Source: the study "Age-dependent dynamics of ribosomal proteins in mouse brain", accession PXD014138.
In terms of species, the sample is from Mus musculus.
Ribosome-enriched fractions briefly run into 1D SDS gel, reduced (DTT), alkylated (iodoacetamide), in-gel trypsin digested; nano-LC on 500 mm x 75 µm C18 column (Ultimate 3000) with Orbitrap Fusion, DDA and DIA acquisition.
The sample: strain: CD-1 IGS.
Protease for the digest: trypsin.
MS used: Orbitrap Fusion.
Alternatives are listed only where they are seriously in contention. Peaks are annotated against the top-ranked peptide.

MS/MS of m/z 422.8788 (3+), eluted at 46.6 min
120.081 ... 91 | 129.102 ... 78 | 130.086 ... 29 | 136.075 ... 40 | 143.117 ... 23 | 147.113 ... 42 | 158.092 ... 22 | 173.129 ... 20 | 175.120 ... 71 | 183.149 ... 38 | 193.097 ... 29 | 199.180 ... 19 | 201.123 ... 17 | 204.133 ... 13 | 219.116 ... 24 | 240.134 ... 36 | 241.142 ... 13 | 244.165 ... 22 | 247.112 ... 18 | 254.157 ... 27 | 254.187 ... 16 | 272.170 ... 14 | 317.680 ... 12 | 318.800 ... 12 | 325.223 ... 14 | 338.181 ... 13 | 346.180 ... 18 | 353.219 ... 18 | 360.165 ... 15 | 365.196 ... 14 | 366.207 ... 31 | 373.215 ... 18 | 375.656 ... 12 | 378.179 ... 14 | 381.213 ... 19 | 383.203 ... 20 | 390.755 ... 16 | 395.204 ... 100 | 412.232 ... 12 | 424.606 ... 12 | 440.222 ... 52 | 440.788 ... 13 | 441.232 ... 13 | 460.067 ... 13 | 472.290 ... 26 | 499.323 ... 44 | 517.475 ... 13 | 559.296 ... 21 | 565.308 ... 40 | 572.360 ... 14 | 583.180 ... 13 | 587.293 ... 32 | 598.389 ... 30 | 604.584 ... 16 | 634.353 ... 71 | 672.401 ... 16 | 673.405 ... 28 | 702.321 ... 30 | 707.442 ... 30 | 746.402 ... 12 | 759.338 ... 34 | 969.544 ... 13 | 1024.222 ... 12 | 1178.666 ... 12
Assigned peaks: 395.204 y3 | 120.081 Imm-F | 175.120 y1 | 440.222 b4 | 565.308 y5 | 136.075 Imm-Y | 759.338 b7 | 587.293 b5 | 702.321 b6 | 254.157 b2 | 158.092 y1-NH3 | 559.296 a5 | 383.203 b3 | 365.196 b3-H2O | 378.179 y3-NH3 | 338.181 y2 | 412.232 a4
Proposed peptide: RPEGFDGLGYR (99%)
Mods: none
Molecular formula: C56H83N17O17
Calculated mass: 1265.6153 Da
Error: -0.6 ppm
Share of listed intensity explained: 38%
Backbone bonds with an ion: 9 of 10
Taxon: Mus musculus
Observed mass: 1265.615 Da
Order not fixed by the main ion series: R1-P2